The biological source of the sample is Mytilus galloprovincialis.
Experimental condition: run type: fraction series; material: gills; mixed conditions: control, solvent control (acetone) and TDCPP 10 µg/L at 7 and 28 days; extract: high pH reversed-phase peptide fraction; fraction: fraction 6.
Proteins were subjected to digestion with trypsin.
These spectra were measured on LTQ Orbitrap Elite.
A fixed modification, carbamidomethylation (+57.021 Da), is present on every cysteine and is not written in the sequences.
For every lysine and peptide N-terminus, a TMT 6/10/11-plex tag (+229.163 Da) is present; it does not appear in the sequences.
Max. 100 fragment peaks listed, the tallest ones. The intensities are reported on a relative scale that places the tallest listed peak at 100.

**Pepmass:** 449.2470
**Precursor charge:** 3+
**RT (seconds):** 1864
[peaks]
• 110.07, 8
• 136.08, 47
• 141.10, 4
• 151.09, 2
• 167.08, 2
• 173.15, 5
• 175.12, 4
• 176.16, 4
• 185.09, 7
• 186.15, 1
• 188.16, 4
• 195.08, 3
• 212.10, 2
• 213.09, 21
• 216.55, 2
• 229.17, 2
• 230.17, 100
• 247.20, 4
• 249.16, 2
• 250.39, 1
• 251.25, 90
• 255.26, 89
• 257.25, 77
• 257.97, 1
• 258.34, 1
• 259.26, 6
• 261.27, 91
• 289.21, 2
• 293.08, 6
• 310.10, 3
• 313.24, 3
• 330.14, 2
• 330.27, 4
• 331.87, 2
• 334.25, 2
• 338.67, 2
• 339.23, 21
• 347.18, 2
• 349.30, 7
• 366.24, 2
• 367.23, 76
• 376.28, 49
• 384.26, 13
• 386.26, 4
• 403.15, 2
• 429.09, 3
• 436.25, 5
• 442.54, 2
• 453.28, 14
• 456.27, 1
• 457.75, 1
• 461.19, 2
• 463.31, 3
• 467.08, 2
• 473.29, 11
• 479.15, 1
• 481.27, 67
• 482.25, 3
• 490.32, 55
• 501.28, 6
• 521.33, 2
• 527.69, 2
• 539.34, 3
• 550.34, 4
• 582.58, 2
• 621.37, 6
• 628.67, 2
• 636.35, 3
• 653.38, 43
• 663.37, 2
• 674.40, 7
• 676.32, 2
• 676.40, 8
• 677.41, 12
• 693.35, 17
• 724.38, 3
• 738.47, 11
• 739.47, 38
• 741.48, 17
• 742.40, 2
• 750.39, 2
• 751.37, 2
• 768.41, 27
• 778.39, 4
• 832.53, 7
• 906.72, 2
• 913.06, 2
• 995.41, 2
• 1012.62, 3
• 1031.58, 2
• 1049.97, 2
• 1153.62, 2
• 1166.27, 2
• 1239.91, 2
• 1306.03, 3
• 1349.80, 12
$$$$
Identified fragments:
230.17: tag ion
367.23: b1
481.27: b2
490.32: y2
376.28: y1
136.08: imm(Y)
653.38: y3
768.41: y4
339.23: a1
693.35: b4
453.28: a2
473.29: y2-NH3
110.07: imm(H)
636.35: y3-NH3
751.37: y4-NH3
750.39: y4-H2O
676.32: b4-NH3
347.18: b4 2+
338.67: b4-NH3 2+
Peptide call: HNPDYNK
Probability correct: 99%
Molecular formula: C54[13C]8H94N14[15N]2O17
Theoretical neutral mass: 1344.7192 Da
Precursor mass error: -0.0 ppm
Bonds covered: 6 of 6
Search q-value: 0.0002
Protein match: Uncharacterized protein (MGAL_10B035596, A0A8B6G9Y3)
Species: Mytilus galloprovincialis
Precursor neutral mass: 1344.719 Da
Order taken from the database: none